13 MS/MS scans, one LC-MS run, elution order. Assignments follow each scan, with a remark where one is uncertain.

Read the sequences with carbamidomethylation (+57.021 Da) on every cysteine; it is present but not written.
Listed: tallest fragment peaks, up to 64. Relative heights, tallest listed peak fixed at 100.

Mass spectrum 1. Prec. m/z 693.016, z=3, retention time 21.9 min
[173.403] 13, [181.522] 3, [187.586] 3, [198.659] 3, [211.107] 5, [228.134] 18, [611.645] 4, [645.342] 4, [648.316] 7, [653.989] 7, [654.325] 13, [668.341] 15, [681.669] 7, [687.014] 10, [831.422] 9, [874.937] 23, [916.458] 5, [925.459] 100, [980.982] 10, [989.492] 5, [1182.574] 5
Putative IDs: {"VQTSGSVEHEQKVPGGFYK": "very likely"}
Calculated monoisotopic mass: 2076.0276 Da; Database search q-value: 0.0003; Protein match: Cytochrome c oxidase subunit 1 (ctaD1, A0A0D8FWS3); Location: 9-27; Peptide ends: one end was not made by the enzyme
Assignments: b2-NH3 = 211.107, b2 = 228.134, y11^2+ = 645.342, y6 = 668.341, p-H2O^3+ = 687.014, y15^2+ = 831.422, y16^2+ = 874.937, y17-H2O^2+ = 916.458, y17^2+ = 925.459, y18-NH3^2+ = 980.982, y18^2+ = 989.492

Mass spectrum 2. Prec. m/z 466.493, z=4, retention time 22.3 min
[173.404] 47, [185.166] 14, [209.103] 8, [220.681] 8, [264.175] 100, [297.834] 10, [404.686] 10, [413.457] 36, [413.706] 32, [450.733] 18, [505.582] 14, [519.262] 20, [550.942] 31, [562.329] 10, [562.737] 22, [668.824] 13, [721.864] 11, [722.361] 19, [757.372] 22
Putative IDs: {"LVHAYEIHEEDPVRR": "very likely"}
Calculated monoisotopic mass: 1861.9435 Da; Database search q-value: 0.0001; Protein match: p-aminobenzoate N-oxygenase AurF (FEAC_14740, A0A0D8FUP8); Location: 92-106; Peptide ends: one end was not made by the enzyme
Assignments: a2 = 185.166, internal HA = 209.103, y4^2+ = 264.175, y13^4+ = 413.457, y13^4+ 13C = 413.706, y7^2+ = 450.733, y8^2+ = 519.262, y13^3+ = 550.942, b11^2+ = 668.824, y11^2+ = 721.864, y11^2+ 13C = 722.361, y12^2+ = 757.372

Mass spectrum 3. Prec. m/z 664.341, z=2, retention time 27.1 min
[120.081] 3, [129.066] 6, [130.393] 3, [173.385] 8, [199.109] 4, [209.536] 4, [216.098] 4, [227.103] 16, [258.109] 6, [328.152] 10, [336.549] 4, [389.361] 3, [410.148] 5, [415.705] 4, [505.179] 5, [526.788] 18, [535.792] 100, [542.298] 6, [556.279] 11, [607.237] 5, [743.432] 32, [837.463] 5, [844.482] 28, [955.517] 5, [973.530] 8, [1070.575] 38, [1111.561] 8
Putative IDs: {"AGEPETPVDATLK": "very likely"}
Calculated monoisotopic mass: 1326.6667 Da; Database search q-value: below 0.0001; Protein match: Uncharacterized protein (FEAC_02540, A0A0D8FYU5); Location: 218-230; Peptide ends: one end was not made by the enzyme
Assignments: b2 = 129.066, internal TP = 199.109, internal EP = 227.103, b3 = 258.109, internal PET = 328.152, y10-H2O^2+ = 526.788, y10^2+ = 535.792, y7 = 743.432, y8 = 844.482, y9-H2O = 955.517, y9 = 973.530, y10 = 1070.575

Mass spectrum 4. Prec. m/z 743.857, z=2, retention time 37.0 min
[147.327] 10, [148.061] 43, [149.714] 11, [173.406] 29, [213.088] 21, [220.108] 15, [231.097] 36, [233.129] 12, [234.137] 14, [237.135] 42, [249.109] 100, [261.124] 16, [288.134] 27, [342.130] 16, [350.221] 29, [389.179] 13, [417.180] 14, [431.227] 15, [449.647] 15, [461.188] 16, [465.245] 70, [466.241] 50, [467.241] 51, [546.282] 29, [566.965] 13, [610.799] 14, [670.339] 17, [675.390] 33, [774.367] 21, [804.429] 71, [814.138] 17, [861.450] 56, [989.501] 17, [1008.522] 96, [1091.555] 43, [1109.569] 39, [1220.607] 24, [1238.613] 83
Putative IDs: {"VHIDPLEGFTETE": "near certain"}
Calculated monoisotopic mass: 1485.6987 Da; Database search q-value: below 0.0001; Protein match: Succinate--CoA ligase [ADP-forming] subunit beta (sucC, A0A0D8FTE7); Location: 139-151; Peptide ends: one end was not made by the enzyme
Assignments: y1 = 148.061, internal DP = 213.088, y2-H2O = 231.097, b2 = 237.135, y2 = 249.109, b3 = 350.221, b8^2+ = 431.227, y4-H2O = 461.188, b4 = 465.245, b10-H2O^2+ = 546.282, b11-H2O^2+ = 610.799, b12^2+ = 670.339, b6 = 675.390, b7 = 804.429, b8 = 861.450, b9 = 1008.522, b10-H2O = 1091.555, b10 = 1109.569, b11-H2O = 1220.607, b11 = 1238.613

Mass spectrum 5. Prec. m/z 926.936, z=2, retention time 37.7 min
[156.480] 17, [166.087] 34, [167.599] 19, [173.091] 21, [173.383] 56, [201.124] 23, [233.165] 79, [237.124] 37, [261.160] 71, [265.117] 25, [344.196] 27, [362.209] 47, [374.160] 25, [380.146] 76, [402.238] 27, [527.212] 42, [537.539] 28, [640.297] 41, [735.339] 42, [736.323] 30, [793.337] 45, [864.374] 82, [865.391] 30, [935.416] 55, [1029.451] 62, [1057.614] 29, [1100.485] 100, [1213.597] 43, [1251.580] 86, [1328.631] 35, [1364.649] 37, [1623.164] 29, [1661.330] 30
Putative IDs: {"IFTYDIAGGKYEEEAF": "very likely"}
Calculated monoisotopic mass: 1851.8567 Da; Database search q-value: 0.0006; Protein match: Proteasome subunit beta (prcB, A0A0D8FX72); Location: 162-177; Peptide ends: one end was not made by the enzyme
Assignments: y1 = 166.087, a2 = 233.165, y2 = 237.124, b2 = 261.160, internal TY = 265.117, b3-H2O = 344.196, b3 = 362.209, internal TYD = 380.146, internal FTYD = 527.212, b5 = 640.297, b13-H2O^2+ = 735.339, y9 = 1029.451, y10 = 1100.485, y11 = 1213.597

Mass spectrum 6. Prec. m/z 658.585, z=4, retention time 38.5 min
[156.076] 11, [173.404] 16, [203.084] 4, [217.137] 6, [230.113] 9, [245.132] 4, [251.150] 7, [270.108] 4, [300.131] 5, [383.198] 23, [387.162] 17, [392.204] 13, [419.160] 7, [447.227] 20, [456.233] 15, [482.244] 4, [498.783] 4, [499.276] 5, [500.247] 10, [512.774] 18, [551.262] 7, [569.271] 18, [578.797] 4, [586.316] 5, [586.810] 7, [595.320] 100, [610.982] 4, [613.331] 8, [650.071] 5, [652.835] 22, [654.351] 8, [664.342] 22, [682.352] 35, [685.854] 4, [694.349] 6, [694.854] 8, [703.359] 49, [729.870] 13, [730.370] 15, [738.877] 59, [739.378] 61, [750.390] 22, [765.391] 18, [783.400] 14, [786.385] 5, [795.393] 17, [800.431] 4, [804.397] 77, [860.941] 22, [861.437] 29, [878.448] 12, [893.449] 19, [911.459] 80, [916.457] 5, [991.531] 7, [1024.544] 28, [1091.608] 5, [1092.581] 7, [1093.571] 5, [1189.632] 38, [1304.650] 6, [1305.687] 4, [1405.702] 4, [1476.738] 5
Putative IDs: {"IHSSGSITQIMATDPTLQHLLSSGH": "near certain"}
Calculated monoisotopic mass: 2630.3122 Da; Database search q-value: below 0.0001; Protein match: Lipoprotein LpqB (FEAC_19450, A0A0D8FST7); Location: 165-189; Peptide ends: one end was not made by the enzyme
Assignments: y1 = 156.076, internal MA = 203.084, internal IM-CO = 217.137, internal TQ = 230.113, internal IM = 245.132, b2 = 251.150, y3 = 300.131, b8-H2O^2+ = 383.198, y4 = 387.162, b8^2+ = 392.204, internal MATD = 419.160, b9-H2O^2+ = 447.227, b9^2+ = 456.233, y5 = 500.247, b10^2+ = 512.774, b6-H2O = 551.262, b6 = 569.271, y11-H2O^2+ = 586.316, y11-NH3^2+ = 586.810, y11^2+ = 595.320, y6 = 613.331, y12^2+ = 652.835, b13^2+ = 664.342, b7 = 682.352, y13-H2O^2+ = 694.349, y13-H2O^2+ 13C = 694.854, y13^2+ = 703.359, y14-H2O^2+ = 729.870, y14-NH3^2+ = 730.370, y14^2+ = 738.877, y14^2+ 13C = 739.378, y7 = 750.390, y22^3+ = 765.391, b8 = 783.400, y15-H2O^2+ = 795.393, y15^2+ = 804.397, y16^2+ = 860.941, y16^2+ 13C = 861.437, y8 = 878.448, b9-H2O = 893.449, b9 = 911.459, y17-NH3^2+ = 916.457, y9 = 991.531, b10 = 1024.544, y10 = 1092.581, y11 = 1189.632, y12 = 1304.650, y13 = 1405.702, y14 = 1476.738

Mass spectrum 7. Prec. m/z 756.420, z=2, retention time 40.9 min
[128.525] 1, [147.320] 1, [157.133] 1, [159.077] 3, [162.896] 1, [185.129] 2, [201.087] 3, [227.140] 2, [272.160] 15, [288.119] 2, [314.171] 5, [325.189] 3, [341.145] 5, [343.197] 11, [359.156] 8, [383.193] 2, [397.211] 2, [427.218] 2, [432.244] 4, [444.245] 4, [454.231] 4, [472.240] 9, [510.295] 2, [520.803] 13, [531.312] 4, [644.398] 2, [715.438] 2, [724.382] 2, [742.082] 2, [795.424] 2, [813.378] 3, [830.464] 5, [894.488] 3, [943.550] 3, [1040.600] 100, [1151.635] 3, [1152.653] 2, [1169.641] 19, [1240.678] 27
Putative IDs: {"SAIAEPIN(+0.98)AIVDAVK": "near certain"}
Calculated monoisotopic mass: 1510.8243 Da; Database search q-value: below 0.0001; Protein match: Cell shape-determining protein MreB (mreB1, A0A0D8FY42); Location: 253-267
Assignments: internal AI-CO = 157.133, b2 = 159.077, internal AI = 185.129, internal AE = 201.087, b3 = 272.160, internal IAE = 314.171, b4-H2O = 325.189, b4 = 343.197, internal PIN(+0.98)A = 397.211, y4 = 432.244, a5 = 444.245, b5-H2O = 454.231, b5 = 472.240, internal PIN(+0.98)AI = 510.295, y10^2+ = 520.803, y5 = 531.312, y6 = 644.398, y7 = 715.438, y8 = 830.464, y9 = 943.550, y10 = 1040.600, y11-H2O = 1151.635, y11 = 1169.641, y12 = 1240.678

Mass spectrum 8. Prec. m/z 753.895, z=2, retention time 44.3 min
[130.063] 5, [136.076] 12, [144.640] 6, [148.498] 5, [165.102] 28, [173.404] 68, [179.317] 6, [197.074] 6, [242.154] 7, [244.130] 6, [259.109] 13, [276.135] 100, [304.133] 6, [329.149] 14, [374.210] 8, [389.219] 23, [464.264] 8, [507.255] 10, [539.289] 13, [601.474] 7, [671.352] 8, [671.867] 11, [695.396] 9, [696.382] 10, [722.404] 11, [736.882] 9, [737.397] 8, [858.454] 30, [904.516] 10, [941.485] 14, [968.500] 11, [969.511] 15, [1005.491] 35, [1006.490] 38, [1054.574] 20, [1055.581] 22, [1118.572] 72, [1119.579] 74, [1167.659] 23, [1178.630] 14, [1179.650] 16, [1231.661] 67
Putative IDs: {"FQILM(+15.99)YRPLYF": "near certain"}
Calculated monoisotopic mass: 1505.7741 Da; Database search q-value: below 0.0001; Peptide ends: one end was not made by the enzyme
Assignments: immonium Y = 136.076, b2-NH3 = 259.109, b2 = 276.135, y2 = 329.149, internal ILM(+15.99) = 374.210, b3 = 389.219, y4 = 539.289, b10^2+ = 671.352, y5 = 695.396, y6 = 858.454, y7-CH4SO = 941.485, b7 = 968.500, y7 = 1005.491, y7 13C = 1006.490, y8-CH4SO = 1054.574, y8-CH4SO 13C = 1055.581, y8 = 1118.572, y8 13C = 1119.579, y9-CH4SO = 1167.659, b9 = 1178.630, y9 = 1231.661

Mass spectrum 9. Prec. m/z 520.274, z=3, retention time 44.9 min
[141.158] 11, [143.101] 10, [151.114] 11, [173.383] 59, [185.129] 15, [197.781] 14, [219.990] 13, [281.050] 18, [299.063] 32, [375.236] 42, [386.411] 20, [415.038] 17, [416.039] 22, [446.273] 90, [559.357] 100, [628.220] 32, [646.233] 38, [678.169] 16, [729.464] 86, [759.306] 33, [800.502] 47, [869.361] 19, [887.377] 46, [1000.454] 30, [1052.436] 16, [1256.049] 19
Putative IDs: {"N(+0.98)GADASEIAGLLALSR": "very likely"}
Calculated monoisotopic mass: 1557.7999 Da; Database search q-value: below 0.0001; Protein match: Alanine racemase N-terminal domain-containing protein (FEAC_15670, A0A0D8FTM9); Location: 132-147
Assignments: internal IA = 185.129, y3 = 375.236, y4 = 446.273, y5 = 559.357, b7-H2O = 628.220, b7 = 646.233, y7 = 729.464, y8 = 800.502, b10-H2O = 869.361, b10 = 887.377, b11 = 1000.454

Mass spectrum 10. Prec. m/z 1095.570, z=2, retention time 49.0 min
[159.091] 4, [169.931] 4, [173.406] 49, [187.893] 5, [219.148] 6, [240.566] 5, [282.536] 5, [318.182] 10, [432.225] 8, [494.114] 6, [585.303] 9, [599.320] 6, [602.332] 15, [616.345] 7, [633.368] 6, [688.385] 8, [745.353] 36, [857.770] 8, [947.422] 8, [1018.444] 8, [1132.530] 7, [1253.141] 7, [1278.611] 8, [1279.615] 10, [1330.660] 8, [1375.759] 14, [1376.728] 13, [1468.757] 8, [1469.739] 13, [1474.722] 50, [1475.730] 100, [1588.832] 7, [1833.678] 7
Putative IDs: {"VAFVNAIPVFIASDPEWADK selected as M+1": "very likely"}
Calculated monoisotopic mass: 2188.1205 Da; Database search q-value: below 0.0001; Protein match: Inositol-3-phosphate synthase (ino1, A0A0D8FT57); Location: 154-173
Assignments: immonium W = 159.091, b3 = 318.182, internal AFVN = 432.225, b6-NH3 = 585.303, b6 = 602.332, y6 = 745.353, y8 = 947.422, y9 = 1018.444, y11 = 1278.611, y11 13C = 1279.615, y13 = 1474.722, y13 13C = 1475.730

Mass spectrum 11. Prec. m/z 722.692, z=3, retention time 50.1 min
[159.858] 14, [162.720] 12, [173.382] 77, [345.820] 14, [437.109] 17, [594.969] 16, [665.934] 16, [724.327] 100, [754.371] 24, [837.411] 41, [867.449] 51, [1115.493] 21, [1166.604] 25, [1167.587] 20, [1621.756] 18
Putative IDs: {"LPVDAEQ(+0.98)ILADYLGEYAQ(+0.98)R": "likely"}
Assignments: y6 = 724.327, b7 = 754.371, y7 = 837.411, b8 = 867.449, y9 = 1115.493, b11 = 1166.604

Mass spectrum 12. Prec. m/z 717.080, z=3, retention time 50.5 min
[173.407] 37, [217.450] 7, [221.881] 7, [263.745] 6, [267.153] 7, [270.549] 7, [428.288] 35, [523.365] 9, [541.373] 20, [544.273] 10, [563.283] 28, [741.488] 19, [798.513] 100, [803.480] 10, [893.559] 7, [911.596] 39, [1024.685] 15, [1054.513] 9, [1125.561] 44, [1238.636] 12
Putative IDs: {"ASALSNPIN(+0.98)ANALLGSILPALK": "toss-up", "ASALSNPINAN(+0.98)ALLGSILPALK": "long shot"}
The fragments leave the site open.
Assignments, taking the likeliest candidate: y4 = 428.288, y5 = 541.373, b6 = 544.273, y7 = 741.488, y8 = 798.513, y16^2+ = 803.480, y9 = 911.596, y10 = 1024.685, b11 = 1054.513, b12 = 1125.561, b13 = 1238.636

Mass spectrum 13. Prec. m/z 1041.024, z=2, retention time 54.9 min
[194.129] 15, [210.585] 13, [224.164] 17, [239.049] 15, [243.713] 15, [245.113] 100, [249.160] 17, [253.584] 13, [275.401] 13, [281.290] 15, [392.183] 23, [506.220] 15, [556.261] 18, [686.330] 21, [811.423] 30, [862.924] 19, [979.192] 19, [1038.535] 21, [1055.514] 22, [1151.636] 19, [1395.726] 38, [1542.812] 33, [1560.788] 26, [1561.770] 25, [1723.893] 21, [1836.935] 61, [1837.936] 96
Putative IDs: {"YLDFFGGILTTMVGHAIPE": "very likely"}
Calculated monoisotopic mass: 2080.0339 Da; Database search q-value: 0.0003; Protein match: alanine--glyoxylate transaminase (davT2, A0A0D8FY66); Location: 43-61; Peptide ends: one end was not made by the enzyme
Assignments: y2 = 245.113, a2 = 249.160, b3 = 392.183, b5 = 686.330, y10 = 1055.514, y14 = 1395.726, y15 = 1542.812, b17 = 1836.935, b17 13C = 1837.936

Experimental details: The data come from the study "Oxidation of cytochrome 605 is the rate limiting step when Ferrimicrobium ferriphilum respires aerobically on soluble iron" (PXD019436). Biological source: Ferrimicrobium acidiphilum DSM 19497. Sample details: strain: DSM 19497; material: cells. Peptides were produced with trypsin as the protease. The instrument in this experiment was Orbitrap Fusion; ions were fragmented by HCD.